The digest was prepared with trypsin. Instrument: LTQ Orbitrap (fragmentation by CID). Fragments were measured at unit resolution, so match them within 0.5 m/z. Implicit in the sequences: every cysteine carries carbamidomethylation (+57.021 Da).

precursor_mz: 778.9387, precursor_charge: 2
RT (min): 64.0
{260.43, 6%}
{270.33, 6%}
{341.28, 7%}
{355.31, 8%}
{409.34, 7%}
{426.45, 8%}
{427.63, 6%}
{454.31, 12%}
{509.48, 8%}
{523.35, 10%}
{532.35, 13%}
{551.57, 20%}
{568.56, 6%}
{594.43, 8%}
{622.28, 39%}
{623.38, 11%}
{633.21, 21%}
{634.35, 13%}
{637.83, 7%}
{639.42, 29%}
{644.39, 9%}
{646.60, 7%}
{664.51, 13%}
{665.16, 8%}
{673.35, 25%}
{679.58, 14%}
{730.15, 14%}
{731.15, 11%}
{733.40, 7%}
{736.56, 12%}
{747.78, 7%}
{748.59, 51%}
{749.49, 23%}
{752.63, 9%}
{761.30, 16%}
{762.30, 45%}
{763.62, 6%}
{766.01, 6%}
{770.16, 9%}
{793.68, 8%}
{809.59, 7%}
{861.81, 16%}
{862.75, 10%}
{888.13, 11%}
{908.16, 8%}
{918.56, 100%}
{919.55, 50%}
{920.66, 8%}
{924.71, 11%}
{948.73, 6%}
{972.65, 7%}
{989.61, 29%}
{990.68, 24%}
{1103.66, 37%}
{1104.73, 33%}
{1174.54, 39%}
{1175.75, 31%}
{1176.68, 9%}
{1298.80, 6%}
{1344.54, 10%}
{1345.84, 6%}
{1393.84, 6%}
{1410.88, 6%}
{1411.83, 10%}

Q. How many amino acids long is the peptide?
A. The peptide is 16 residues long.

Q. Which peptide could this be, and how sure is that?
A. VIGLANAGLDTSNAIK
P(correct): 99%

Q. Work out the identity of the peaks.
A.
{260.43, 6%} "y2"
{270.33, 6%} "b3"
{341.28, 7%} "n/a"
{355.31, 8%} "a4"
{409.34, 7%} "n/a"
{426.45, 8%} "a5"
{427.63, 6%} "n/a"
{454.31, 12%} "b5"
{509.48, 8%} "n/a"
{523.35, 10%} "n/a"
{532.35, 13%} "y5"
{551.57, 20%} "n/a"
{568.56, 6%} "b6"
{594.43, 8%} "n/a"
{622.28, 39%} "n/a"
{623.38, 11%} "n/a"
{633.21, 21%} "n/a"
{634.35, 13%} "n/a"
{637.83, 7%} "n/a"
{639.42, 29%} "b7"
{644.39, 9%} "y13²⁺"
{646.60, 7%} "n/a"
{664.51, 13%} "n/a"
{665.16, 8%} "n/a"
{673.35, 25%} "n/a"
{679.58, 14%} "n/a"
{730.15, 14%} "n/a"
{731.15, 11%} "n/a"
{733.40, 7%} "n/a"
{736.56, 12%} "n/a"
{747.78, 7%} "n/a"
{748.59, 51%} "y7"
{749.49, 23%} "y7 13C"
{752.63, 9%} "n/a"
{761.30, 16%} "n/a"
{762.30, 45%} "n/a"
{763.62, 6%} "n/a"
{766.01, 6%} "n/a"
{770.16, 9%} "precursor-H2O²⁺"
{793.68, 8%} "n/a"
{809.59, 7%} "b9"
{861.81, 16%} "n/a"
{862.75, 10%} "n/a"
{888.13, 11%} "n/a"
{908.16, 8%} "n/a"
{918.56, 100%} "y9"
{919.55, 50%} "y9 13C"
{920.66, 8%} "n/a"
{924.71, 11%} "b10"
{948.73, 6%} "n/a"
{972.65, 7%} "y10-NH3"
{989.61, 29%} "y10"
{990.68, 24%} "n/a"
{1103.66, 37%} "y11"
{1104.73, 33%} "n/a"
{1174.54, 39%} "y12"
{1175.75, 31%} "n/a"
{1176.68, 9%} "n/a"
{1298.80, 6%} "n/a"
{1344.54, 10%} "n/a"
{1345.84, 6%} "n/a"
{1393.84, 6%} "b15-NH3"
{1410.88, 6%} "b15"
{1411.83, 10%} "n/a"

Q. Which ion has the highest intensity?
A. The signal at m/z 918.56 corresponds to y9, namely the last 9 residues (GLDTSNAIK), charge 1+.